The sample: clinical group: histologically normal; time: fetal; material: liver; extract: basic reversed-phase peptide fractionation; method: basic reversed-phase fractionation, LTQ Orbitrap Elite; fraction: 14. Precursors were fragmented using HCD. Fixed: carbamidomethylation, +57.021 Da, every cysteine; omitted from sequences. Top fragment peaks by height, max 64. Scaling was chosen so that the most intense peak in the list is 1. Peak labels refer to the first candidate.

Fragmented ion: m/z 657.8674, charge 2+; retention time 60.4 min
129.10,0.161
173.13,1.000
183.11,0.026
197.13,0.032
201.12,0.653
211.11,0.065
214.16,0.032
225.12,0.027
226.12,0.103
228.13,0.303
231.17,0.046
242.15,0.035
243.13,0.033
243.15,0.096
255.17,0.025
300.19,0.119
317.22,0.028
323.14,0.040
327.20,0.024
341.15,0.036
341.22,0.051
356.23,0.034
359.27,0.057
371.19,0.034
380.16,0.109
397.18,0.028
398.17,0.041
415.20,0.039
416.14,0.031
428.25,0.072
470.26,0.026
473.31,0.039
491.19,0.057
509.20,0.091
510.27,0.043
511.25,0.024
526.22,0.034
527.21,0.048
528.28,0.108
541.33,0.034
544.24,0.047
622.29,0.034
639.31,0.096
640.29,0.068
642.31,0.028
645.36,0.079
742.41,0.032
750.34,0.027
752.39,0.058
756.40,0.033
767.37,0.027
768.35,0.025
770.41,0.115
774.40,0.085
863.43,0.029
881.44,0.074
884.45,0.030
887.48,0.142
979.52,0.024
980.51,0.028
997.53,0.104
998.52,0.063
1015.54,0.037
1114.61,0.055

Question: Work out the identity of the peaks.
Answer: 231.17 = y2 +LV, 359.27 = y3 +K, 473.31 = y4 +N, 645.36 = y6 +GD, 774.40 = y7 +E, 887.48 = y8 +L, 1015.54 = y9 +Q, 1114.61 = y10 +V, 201.12 = b2 +TV, 300.19 = b3 +V, 428.25 = b4 +Q, 541.33 = b5 +L, 756.40 = y7-H2O, 997.53 = y9-H2O, 998.52 = y9-NH3, 183.11 = b2-H2O, 173.13 = a2, 214.16 = int. QL-CO, 225.12 = int. LE-H2O, 228.13 = int. VQ, 242.15 = int. QL, 243.13 = int. LE, 243.15 = int. NK, 327.20 = int. VVQ, 341.22 = int. VQL, 356.23 = int. NKL, 371.19 = int. QLE, 415.20 = int. GDNK, 416.14 = int. EGDN, 470.26 = int. VQLE

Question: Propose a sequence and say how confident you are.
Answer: TVVQLEGDNKLV (confident, 99%)

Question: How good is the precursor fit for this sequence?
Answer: Calculated m/z: 657.8668; error: +0.9 ppm.

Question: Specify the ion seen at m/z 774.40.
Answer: m/z 774.40 is labelled y7, which refers to the last 7 residues (EGDNKLV), charge 1+.

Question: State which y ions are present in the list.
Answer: y2, y3, y4, y6, y7, y8, y9 and y10.

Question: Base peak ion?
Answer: The peak at m/z 173.13 belongs to a2, i.e. the first 2 residues (TV), charge 1+, minus CO.